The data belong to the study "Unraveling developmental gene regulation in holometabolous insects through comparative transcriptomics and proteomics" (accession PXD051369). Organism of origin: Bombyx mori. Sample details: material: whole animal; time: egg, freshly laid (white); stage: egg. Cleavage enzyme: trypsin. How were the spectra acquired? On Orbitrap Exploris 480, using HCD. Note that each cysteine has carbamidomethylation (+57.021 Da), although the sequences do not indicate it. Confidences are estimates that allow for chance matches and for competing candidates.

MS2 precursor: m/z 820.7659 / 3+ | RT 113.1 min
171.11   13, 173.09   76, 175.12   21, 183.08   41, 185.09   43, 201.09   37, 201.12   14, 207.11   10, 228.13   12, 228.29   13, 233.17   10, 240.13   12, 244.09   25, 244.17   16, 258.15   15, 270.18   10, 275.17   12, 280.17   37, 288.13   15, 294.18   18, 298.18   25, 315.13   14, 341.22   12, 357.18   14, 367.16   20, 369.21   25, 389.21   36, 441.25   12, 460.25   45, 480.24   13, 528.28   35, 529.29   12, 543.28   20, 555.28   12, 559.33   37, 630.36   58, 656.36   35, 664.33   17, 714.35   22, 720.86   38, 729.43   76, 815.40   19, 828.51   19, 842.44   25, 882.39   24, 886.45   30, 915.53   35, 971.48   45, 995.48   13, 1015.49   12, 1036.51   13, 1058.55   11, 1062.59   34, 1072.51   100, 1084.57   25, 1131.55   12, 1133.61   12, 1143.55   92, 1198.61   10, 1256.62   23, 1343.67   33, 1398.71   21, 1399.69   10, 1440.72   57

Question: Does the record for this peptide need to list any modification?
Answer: No, there is none to report.

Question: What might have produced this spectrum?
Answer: KEDVALWEINEAFSVVAVANQK (99%)

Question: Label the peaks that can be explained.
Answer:
y2: 275.17
y3: 389.21
y4: 460.25
y5: 559.33
y5++: 280.17
y6: 630.36
y7: 729.43
y9: 915.53
y10: 1062.59
b2: 258.15
b5: 543.28
b6: 656.36
b7: 842.44
b8: 971.48
b9: 1084.57
b10: 1198.61
b11++: 664.33
b2-H2O: 240.13
int(VVA): 270.18
int(NEA): 315.13
int(VAVA): 341.22
int(EIN): 357.18

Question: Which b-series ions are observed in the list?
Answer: b2, b5, b6, b7, b8, b9, b10 and b11.

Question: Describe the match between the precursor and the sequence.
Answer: A theoretical m/z of 820.7638 puts the error at +2.5 ppm.

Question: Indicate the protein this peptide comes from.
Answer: acetyl-CoA C-acetyltransferase (AACT_Bm, A5A797), residues 293 to 314; it is shared, with other genes numbering 1.